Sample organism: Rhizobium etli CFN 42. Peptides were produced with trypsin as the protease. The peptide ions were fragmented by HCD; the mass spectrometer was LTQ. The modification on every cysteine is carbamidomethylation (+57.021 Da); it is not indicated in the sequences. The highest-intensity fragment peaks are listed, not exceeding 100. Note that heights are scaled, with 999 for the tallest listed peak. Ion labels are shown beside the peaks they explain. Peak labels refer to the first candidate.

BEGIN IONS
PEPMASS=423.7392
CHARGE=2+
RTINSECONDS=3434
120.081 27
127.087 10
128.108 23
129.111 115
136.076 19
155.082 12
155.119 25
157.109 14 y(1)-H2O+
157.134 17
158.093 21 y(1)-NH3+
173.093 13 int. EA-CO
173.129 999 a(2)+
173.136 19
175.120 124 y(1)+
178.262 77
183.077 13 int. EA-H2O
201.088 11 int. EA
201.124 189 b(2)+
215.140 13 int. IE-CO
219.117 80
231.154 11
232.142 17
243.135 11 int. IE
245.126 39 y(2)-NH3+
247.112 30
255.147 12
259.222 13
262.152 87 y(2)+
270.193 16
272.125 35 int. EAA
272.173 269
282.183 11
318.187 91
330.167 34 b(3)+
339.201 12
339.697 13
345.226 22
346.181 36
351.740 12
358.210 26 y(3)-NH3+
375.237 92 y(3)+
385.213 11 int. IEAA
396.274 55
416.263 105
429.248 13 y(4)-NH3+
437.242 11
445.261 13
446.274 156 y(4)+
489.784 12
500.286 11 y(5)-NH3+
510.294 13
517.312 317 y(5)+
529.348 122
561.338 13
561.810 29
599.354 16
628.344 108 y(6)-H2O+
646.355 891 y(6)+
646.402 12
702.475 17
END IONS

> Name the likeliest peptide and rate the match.
SIEAALSR (99%)

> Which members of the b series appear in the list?
b2 and b3.

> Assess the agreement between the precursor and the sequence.
Calculated m/z: 423.7376; error: +3.7 ppm.

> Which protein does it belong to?
Protein HflC (hflC, Q2K6H1), residues 135 to 142.